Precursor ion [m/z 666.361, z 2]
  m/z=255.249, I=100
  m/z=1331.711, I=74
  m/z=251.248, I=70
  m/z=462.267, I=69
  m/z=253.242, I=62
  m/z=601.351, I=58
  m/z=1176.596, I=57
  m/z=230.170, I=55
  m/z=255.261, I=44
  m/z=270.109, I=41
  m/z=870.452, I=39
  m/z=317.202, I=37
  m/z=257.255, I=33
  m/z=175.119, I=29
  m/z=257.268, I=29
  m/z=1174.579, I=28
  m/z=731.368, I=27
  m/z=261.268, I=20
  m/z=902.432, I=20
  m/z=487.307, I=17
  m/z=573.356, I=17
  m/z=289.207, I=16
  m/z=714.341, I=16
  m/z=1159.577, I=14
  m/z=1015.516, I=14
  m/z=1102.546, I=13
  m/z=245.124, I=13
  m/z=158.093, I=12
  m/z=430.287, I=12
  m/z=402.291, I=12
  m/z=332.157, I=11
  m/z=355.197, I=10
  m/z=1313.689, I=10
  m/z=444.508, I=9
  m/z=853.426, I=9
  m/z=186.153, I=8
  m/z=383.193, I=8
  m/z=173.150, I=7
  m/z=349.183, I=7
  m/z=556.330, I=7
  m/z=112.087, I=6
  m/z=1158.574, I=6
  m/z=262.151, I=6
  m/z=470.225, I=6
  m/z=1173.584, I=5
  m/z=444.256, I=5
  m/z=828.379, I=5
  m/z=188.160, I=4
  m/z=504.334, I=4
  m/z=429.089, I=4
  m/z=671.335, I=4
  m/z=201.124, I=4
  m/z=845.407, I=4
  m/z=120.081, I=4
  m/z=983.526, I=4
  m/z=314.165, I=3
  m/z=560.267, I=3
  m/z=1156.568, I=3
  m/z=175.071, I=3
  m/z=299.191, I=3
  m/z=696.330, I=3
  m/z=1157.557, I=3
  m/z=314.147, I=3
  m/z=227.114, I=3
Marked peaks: 1331.711 [precursor] | 462.267 [y4] | 601.351 [b4] | 230.170 [tag ion] | 270.109 [PGD internal] | 870.452 [b7] | 317.202 [b1] | 175.119 [y1] | 731.368 [y7] | 902.432 [y9] | 487.307 [b3] | 573.356 [a4] | 289.207 [a1] | 714.341 [y7-NH3] | 1015.516 [y10] | 245.124 [y2-NH3] | 158.093 [y1-NH3] | 430.287 [b2] | 402.291 [a2] | 332.157 [y3-NH3] | 853.426 [b7-NH3] | 383.193 [PGDL internal] | 349.183 [y3] | 112.087 [Imm-R-NH3] | 262.151 [y2] | 470.225 [PGDLS internal] | 444.256 [y4-H2O] | 828.379 [y8-NH3] | 845.407 [y8] | 560.267 [y5-NH3]
Leading candidate: [TMT6plex]-SIGNPGDLSSR [confident, 99%]
Modified residues: a TMT 6/10/11-plex tag on the N-terminus
Molecular formula: C52[13C]4H95N16[15N]O20
Share of listed intensity explained: 53%
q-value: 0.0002
Species: Cyprinodon variegatus

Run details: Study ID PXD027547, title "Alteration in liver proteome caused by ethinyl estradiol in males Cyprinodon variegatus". Taxon: Cyprinodon variegatus. Sample details: run type: fraction series; material: liver; sex: male; TMT mix: 5 ethinyl estradiol 100 ng/L pools and 5 solvent control (DMSO) pools; time: 7 days exposure. enzyme=trypsin. The instrument in this experiment was LTQ Orbitrap Elite.